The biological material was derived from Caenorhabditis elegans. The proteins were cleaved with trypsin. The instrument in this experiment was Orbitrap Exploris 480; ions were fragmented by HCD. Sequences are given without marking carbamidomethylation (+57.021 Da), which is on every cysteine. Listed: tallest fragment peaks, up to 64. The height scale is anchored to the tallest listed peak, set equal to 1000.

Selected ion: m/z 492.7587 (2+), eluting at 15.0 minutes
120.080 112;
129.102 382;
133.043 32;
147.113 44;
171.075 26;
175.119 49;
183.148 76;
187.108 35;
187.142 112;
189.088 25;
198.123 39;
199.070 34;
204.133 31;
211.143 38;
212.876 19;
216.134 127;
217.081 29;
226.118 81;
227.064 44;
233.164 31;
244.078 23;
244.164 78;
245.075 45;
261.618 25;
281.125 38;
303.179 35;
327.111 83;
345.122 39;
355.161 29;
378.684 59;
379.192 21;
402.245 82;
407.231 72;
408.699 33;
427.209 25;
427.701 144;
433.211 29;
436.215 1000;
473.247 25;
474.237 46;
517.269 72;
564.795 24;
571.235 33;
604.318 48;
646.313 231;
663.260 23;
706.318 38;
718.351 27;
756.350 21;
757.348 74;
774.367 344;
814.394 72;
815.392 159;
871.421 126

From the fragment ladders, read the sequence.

Precursor neutral mass is 983.503 Da (m/z 492.7587, charge state 2+).

y ladder from the C-terminus, baseline water + proton = 19.018:
y1 175.119: +156.101 = R
y2 303.179: +128.060 = Q
y3 402.245: +99.066 = V
y4 517.269: +115.024 = D
y5 646.313: +129.044 = E
y6 774.367: +128.054 = Q
y7 871.421: +97.054 = P
Delta (MH+ - last y): 113.09 = L/I

Result: LPQEDVQR, 983.504 Da (calculated). Note that the steps do not separate L from I.

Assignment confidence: very high
Annotated peaks:
y1+	175.119
a2+	183.148
int PQ-CO	198.123
b2+	211.143
int ED-CO	217.081
int PQ	226.118
int ED-H2O	227.064
int ED	245.075
y2+	303.179
int PQE	355.161
y6-H2O++	378.684
y3+	402.245
y7-H2O++	427.209
y7-NH3++	427.701
y7++	436.215
y4+	517.269
y5+	646.313
y6-H2O+	756.350
y6-NH3+	757.348
y6+	774.367
y7+	871.421